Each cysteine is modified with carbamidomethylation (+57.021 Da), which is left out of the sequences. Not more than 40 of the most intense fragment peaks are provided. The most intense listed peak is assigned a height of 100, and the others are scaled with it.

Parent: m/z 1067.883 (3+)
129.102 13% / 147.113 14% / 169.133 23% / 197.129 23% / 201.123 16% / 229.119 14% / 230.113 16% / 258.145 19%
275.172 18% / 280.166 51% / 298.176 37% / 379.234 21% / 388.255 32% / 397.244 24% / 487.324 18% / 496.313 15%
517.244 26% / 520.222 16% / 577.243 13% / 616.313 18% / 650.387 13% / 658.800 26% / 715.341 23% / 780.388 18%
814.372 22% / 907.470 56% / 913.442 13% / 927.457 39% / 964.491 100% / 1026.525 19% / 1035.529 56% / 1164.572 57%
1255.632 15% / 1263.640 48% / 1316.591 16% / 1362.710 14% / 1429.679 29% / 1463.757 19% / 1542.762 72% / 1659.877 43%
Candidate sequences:
- VGMTQVFTEEGHLIPVTVVEAGPCYVIQK, 0.99
Modified residues: only the fixed ones | Elemental formula: C144H229N35O43S2 | Calculated mass: 3200.6250 Da | Bond coverage: 17 of 28 | Residues whose order the peaks leave open: V1-Q5, F7-H12, P15-V16, P23-C24
Fragment ions:
129.102 13% a2 / 147.113 14% y1 / 169.133 23% internal PV-CO / 197.129 23% internal PV / 201.123 16% internal VT / 229.119 14% internal VE / 230.113 16% internal TQ / 258.145 19% y2-NH3
275.172 18% y2 / 280.166 51% internal PVT-H2O / 298.176 37% internal PVT / 379.234 21% ? / 388.255 32% y3 / 397.244 24% internal PVTV / 487.324 18% y4 / 496.313 15% internal PVTVV
517.244 26% b5 / 520.222 16% internal PCYV / 577.243 13% ? / 616.313 18% b6 / 650.387 13% y5 / 658.800 26% b12 2+ / 715.341 23% b13 2+ / 780.388 18% ?
814.372 22% ? / 907.470 56% y7 / 913.442 13% ? / 927.457 39% ? / 964.491 100% y8 / 1026.525 19% ? / 1035.529 56% y9 / 1164.572 57% y10
1255.632 15% ? / 1263.640 48% y11 / 1316.591 16% b12 / 1362.710 14% y12 / 1429.679 29% b13 / 1463.757 19% y13 / 1542.762 72% b14 / 1659.877 43% y15

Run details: Protease for the digest: trypsin. Spectra were recorded on Orbitrap Exploris 480 using HCD fragmentation.